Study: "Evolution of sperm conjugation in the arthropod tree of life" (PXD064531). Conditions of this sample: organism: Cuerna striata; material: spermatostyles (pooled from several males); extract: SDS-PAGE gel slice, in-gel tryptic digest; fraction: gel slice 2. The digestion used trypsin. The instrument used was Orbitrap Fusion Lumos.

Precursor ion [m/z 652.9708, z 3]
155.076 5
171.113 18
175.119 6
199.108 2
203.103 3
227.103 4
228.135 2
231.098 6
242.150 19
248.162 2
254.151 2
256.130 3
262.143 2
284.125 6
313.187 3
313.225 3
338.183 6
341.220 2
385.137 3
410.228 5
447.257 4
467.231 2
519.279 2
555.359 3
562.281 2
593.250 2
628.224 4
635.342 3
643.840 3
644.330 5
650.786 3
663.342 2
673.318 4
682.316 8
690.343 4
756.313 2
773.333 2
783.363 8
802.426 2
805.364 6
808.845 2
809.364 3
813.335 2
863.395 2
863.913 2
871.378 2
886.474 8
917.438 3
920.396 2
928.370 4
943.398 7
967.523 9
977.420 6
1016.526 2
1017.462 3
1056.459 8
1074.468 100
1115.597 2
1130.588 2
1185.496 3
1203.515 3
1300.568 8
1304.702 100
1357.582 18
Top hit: AVAVAGMGPEPGDDQDK(cam)DK (85%)
Intensity explained: 51% | Source protein: Cytosol aminopeptidase domain-containing protein (g.27273, A0A1B6GLC1)
Assignments: 171.113 b2, 199.108 internal PE-CO, 227.103 internal PE, 228.135 internal VAG, 242.150 b3, 262.143 y2, 284.125 internal GPE, 313.225 a4, 341.220 b4, 385.137 internal PGDD, 447.257 y3, 562.281 y4, 593.250 y10-H2O++, 628.224 internal PGDDQD, 650.786 y11++, 673.318 y5-NH3, 690.343 y5, 773.333 y14++, 805.364 y6, 808.845 y15++, 920.396 y7, 977.420 y8, 1056.459 y9-H2O, 1074.468 y9, 1185.496 y10-H2O, 1203.515 y10, 1300.568 y11, 1357.582 y12